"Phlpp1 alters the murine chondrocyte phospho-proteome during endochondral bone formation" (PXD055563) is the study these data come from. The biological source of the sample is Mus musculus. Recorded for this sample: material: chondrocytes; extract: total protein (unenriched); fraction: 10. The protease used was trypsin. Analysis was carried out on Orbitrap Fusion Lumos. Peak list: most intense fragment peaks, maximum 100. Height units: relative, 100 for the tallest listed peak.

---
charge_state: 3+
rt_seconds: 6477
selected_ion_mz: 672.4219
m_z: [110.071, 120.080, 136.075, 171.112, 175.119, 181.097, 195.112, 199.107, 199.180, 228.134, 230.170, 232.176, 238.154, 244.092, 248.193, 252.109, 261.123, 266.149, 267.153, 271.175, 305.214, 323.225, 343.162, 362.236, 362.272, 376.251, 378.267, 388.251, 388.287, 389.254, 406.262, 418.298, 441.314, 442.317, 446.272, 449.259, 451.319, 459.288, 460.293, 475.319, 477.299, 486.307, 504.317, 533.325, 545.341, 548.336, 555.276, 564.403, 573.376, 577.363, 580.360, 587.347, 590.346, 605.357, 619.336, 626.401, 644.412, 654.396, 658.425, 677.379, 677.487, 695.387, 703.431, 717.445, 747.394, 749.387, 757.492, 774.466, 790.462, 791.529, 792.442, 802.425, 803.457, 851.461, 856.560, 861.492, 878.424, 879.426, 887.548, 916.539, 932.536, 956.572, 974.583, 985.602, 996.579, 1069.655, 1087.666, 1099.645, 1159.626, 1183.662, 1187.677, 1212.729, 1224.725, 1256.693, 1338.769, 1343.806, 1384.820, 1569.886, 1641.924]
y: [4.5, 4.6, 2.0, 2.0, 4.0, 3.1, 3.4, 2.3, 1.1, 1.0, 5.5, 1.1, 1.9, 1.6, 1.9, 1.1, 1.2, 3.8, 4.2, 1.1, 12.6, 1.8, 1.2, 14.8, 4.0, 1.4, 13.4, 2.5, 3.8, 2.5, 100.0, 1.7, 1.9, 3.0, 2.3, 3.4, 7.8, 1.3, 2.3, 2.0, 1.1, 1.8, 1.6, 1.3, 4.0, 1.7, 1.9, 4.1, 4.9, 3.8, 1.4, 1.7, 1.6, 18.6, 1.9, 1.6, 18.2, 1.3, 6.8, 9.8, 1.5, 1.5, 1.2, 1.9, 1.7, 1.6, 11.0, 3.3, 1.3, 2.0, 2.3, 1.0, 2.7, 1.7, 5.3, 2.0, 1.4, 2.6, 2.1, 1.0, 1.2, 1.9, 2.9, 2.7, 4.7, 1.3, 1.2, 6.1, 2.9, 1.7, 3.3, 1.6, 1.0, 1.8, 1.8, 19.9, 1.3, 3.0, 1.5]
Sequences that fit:
1. [TMTpro]-LGIEGLSLHNILK[TMTpro] (probable)
Molecular formula: C80[13C]14H161N19[15N]4O24; Calculated mass: 2014.2436 Da; Share of listed intensity explained: 13%; Cleavages seen: 11 of 12; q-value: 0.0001; Protein's organism: Mus musculus; Neutral mass: 2014.244 Da
Marked peaks: 110.071: H immonium, 305.214: tag ion, 418.298: b1, 451.319: y1, 475.319: b2, 533.325: y12(3+), 564.403: y2, 677.487: y3, 717.445: b4, 774.466: b5, 791.529: y4, 887.548: b6, 956.572: b7-H2O, 974.583: b7, 1069.655: b8-H2O, 1087.666: b8, 1224.725: b9, 1338.769: b10